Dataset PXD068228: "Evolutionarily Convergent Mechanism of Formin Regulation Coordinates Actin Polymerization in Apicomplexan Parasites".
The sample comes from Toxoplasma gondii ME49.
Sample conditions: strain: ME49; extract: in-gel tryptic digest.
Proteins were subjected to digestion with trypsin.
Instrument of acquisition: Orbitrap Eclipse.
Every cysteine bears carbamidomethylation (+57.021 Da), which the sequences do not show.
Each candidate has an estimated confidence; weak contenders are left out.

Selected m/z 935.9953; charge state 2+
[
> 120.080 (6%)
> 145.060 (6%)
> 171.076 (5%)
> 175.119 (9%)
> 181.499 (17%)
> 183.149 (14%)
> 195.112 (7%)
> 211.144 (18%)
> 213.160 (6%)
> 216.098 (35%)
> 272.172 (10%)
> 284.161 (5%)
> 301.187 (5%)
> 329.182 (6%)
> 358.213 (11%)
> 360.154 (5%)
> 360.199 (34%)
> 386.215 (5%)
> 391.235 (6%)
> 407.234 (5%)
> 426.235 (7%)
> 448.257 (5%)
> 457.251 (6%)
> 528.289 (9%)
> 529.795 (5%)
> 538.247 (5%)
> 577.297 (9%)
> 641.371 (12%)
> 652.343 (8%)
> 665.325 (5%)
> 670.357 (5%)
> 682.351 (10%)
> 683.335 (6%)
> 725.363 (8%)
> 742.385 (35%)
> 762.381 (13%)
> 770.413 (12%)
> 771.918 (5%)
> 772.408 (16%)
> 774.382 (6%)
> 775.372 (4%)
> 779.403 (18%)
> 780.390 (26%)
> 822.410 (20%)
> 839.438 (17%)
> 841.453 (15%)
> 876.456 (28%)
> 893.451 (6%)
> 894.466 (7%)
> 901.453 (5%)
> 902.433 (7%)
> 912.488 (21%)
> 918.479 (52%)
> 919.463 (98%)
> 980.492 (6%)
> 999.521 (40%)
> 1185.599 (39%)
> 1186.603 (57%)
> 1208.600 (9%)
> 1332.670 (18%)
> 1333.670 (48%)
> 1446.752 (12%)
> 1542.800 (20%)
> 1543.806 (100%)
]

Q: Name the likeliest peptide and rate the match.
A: SGALPLFWSAAELAANPR, confident, 99%

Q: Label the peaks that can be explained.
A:
- 120.080: F immonium
- 145.060: b2
- 175.119: y1
- 216.098: b3
- 272.172: y2
- 301.187: a4
- 329.182: b4
- 358.213: int. PLF
- 386.215: y3
- 426.235: b5
- 457.251: y4
- 528.289: y5
- 641.371: y6
- 770.413: y7
- 841.453: y8
- 912.488: y9
- 999.521: y10
- 1185.599: y11
- 1186.603: y11 M+1
- 1332.670: y12
- 1542.800: y14

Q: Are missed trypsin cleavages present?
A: Missed cleavages: none.

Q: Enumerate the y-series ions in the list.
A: y1, y2, y3, y4, y5, y6, y7, y8, y9, y10, y11, y12 and y14.

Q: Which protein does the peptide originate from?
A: Nuclear factor NF4 (TGME49_205580, A0A125YNJ5), residues 6 to 23.